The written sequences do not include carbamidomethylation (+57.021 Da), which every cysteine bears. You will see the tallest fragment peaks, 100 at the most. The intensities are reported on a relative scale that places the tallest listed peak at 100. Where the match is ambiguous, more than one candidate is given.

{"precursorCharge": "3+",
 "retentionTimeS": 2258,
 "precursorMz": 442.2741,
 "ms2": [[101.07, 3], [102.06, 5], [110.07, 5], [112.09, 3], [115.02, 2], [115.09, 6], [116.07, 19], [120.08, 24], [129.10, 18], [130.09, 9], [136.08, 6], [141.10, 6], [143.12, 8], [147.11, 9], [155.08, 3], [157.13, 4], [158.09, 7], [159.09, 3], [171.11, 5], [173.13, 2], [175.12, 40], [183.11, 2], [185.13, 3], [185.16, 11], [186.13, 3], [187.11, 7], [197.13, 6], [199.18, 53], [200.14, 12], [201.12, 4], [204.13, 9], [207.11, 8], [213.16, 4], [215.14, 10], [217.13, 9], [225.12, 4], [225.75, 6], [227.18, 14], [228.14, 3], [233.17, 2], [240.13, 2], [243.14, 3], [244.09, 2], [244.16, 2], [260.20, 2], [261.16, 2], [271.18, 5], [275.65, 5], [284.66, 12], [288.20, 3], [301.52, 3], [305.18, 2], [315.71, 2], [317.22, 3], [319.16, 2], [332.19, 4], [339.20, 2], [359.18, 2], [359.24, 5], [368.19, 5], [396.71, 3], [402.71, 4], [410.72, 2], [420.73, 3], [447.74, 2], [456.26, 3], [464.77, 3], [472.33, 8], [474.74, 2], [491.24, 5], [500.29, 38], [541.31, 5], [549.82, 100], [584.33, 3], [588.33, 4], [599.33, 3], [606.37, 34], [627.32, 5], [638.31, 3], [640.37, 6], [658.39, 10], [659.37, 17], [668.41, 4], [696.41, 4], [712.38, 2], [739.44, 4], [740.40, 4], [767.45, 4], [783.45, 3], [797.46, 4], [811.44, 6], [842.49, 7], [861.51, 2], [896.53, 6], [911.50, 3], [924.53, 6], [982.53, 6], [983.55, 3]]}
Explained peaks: 175.12: y1 +R, 288.20: y2 +I, 359.24: y3 +A, 472.33: y4 +I, 658.39: y6 +GE, 464.77: y8++ +NR, 500.29: y9++ +A, 549.82: y10++ +V, 606.37: y11++ +L, 227.18: b2 +LL, 158.09: y1-NH3, 271.18: y2-NH3, 797.46: y7-NH3, 911.50: y8-NH3, 541.31: y10-NH3++, 199.18: a2, 143.12: internal VA-CO, 157.13: internal IA-CO, 171.11: internal VA, 185.13: internal IA, 185.16: internal LV-CO, 213.16: internal LV, 215.14: internal EI-CO, 225.12: internal EI-H2O, 243.14: internal EI, 102.06: immonium E, 112.09: immonium R-NH3
Sequence: LLVANRGEIAIR
Probability: 99%
Mods: none
Molecular formula: C58H105N19O16
Intensity explained: 52%
Bond coverage: 9 of 11
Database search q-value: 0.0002
From protein: Pyruvate carboxylase (OGH68_01335, A0ABY6HZW2)
Location: 5-16
Organism: Streptomyces peucetius
Measured neutral mass: 1323.800 Da

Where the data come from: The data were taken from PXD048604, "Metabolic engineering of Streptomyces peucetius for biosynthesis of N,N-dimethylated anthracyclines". This sample is of Streptomyces peucetius subsp. caesius origin. The proteins were cleaved with trypsin. Instrument: Q Exactive HF (fragmentation by HCD).